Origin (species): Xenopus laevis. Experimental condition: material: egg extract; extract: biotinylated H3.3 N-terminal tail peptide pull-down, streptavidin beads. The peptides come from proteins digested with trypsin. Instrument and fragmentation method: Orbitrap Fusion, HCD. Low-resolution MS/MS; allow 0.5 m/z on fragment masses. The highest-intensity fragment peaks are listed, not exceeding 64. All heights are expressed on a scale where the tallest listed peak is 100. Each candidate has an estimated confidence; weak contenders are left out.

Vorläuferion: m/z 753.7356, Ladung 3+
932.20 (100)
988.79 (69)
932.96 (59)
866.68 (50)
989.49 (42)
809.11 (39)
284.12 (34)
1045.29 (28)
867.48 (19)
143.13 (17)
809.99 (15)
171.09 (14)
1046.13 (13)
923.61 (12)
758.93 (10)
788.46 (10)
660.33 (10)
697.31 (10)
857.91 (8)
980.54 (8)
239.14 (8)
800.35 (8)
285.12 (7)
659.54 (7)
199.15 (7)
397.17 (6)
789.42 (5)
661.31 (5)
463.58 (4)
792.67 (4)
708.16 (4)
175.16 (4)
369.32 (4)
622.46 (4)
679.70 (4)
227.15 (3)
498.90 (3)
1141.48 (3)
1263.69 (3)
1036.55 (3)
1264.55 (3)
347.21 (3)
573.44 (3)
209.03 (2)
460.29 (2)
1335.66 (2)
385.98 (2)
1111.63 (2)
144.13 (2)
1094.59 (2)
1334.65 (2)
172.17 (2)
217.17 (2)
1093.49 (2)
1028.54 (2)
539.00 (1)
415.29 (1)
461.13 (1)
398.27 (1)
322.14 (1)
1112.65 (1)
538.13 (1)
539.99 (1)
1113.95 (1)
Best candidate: GLLLMDTTFRDAHQSLLATR [secure]
Formula: C98H163N29O30S | Mass error: +0.4 ppm | Measured neutral mass: 2258.185 Da | Order taken from the database: G1-L2, F9-R10, A18-T19
Peak labels:
143.13 a2
171.09 b2
175.16 y1
284.12 b3
347.21 y3
369.32 a4
397.17 b4
398.27 b4+i
460.29 y4
498.90 y9²⁺
573.44 y5
660.33 y6
661.31 y6+i
697.31 y18³⁺
708.16 y12²⁺
788.46 y7
789.42 y7+i
809.11 y14²⁺
866.68 y15²⁺
932.20 y16²⁺
988.79 y17²⁺
1045.29 y18²⁺
1094.59 y10-NH3
1111.63 y10
1112.65 y10+i
1263.69 b11
1264.55 b11+i
1334.65 b12